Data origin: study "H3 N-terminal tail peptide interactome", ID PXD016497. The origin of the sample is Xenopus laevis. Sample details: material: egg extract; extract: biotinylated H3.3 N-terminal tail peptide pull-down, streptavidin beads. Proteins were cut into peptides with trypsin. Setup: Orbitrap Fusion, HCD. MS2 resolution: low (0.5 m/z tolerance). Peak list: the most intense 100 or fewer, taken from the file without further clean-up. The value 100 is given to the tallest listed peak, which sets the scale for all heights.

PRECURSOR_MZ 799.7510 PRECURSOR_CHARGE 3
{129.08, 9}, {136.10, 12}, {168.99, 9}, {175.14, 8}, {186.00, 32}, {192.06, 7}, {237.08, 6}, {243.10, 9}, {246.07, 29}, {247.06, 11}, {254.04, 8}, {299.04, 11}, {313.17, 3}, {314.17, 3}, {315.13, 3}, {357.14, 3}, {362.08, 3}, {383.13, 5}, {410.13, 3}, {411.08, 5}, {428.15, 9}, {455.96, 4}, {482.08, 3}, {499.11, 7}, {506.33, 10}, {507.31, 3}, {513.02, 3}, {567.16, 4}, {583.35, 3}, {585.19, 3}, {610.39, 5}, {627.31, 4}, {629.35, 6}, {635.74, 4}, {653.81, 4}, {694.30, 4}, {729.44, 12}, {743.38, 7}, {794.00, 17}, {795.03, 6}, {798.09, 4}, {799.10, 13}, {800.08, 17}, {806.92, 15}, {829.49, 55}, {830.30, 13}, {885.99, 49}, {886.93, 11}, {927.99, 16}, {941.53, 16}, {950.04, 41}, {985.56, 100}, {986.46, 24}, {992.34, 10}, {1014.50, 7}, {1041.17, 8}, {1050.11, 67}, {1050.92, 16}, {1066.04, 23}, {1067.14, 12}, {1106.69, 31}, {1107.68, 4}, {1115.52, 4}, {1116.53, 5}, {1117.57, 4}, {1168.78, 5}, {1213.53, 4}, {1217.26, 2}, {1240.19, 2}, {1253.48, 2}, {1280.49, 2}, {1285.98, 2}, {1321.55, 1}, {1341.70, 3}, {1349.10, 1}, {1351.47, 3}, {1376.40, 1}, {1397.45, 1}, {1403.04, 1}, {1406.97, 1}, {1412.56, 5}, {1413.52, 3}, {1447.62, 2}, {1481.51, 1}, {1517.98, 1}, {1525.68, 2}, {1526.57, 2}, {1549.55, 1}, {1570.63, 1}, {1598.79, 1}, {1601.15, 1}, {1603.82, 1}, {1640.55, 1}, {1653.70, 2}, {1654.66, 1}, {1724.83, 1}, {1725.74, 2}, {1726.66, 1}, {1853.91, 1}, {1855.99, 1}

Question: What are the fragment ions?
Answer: y1 +R at 175.14; y2 +A at 246.07; y11(2+) at 629.35; y13(2+) +AE at 729.44; y15(2+) +AE at 829.49; y16(2+) +I at 885.99; y17(2+) +Q at 950.04; y18(2+) +A at 985.56; y19(2+) +E at 1050.11; y20(2+) +L at 1106.69; b2 +AN at 186.00; b3 +L at 299.04; b4 +E at 428.15; b5 +A at 499.11; b6 +Q at 627.31; b10(2+) at 506.33; b16 at 1724.83; y19-H2O(2+) at 1041.17; b2-NH3 at 168.99; b4-H2O at 410.13; b4-NH3 at 411.08; b5-NH3 at 482.08

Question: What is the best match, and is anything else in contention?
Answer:
#1 ANLEAQIAEAEERGELALKDAR | high, 99%

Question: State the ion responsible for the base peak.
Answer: The ion observed at m/z 985.56 is y18(2+). It represents the last 18 residues (AQIAEAEERGELALKDAR), charge 2+.

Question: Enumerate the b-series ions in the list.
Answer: b2, b3, b4, b5, b6, b10 and b16.

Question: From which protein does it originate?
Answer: Keratin, type II cytoskeletal 8 (P08776), residues 337 to 358; number of other genes with the same peptide: 2.

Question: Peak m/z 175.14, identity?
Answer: The signal at m/z 175.14 corresponds to y1, namely the last residue (R), charge 1+.